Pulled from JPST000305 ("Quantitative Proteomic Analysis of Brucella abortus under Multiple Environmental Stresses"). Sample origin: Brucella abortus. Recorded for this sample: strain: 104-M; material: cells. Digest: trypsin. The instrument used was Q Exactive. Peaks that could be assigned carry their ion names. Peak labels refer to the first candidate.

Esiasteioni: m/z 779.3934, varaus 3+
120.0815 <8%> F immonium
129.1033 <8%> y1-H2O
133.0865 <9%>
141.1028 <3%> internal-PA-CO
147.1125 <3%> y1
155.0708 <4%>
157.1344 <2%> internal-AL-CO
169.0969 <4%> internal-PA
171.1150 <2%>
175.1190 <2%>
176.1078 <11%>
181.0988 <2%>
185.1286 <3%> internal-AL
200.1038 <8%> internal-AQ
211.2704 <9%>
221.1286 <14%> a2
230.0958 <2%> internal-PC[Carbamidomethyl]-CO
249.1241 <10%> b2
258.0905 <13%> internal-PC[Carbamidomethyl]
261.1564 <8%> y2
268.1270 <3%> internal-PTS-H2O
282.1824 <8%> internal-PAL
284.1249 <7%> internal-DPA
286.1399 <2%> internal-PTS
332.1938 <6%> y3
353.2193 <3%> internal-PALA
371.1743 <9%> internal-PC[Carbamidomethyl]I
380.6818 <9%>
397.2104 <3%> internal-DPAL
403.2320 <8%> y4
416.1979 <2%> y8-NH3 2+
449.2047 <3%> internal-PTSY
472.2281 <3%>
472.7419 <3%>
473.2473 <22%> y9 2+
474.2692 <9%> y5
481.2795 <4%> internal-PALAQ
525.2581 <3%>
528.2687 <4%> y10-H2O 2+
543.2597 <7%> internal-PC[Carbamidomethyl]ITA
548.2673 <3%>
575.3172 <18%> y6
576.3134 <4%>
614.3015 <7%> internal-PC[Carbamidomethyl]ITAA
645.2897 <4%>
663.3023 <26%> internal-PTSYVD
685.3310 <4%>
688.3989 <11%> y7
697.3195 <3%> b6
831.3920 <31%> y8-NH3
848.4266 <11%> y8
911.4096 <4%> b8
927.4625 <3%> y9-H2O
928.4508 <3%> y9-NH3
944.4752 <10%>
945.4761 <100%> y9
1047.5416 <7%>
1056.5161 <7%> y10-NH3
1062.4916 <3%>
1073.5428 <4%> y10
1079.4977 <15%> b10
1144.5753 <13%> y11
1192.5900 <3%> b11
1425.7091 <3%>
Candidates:
#1 FTPTSYVDPALAQPC[Carbamidomethyl]ITAAANK | 99%
Modifications: carbamidomethylation on C15 | Chemical formula: C104H162N26O33S | Calculated mass: 2335.1518 Da | Precursor neutral mass: 2335.158 Da | Residues the ladder does not order: F1-T2, P3-Y6, V7-D8, P9-A10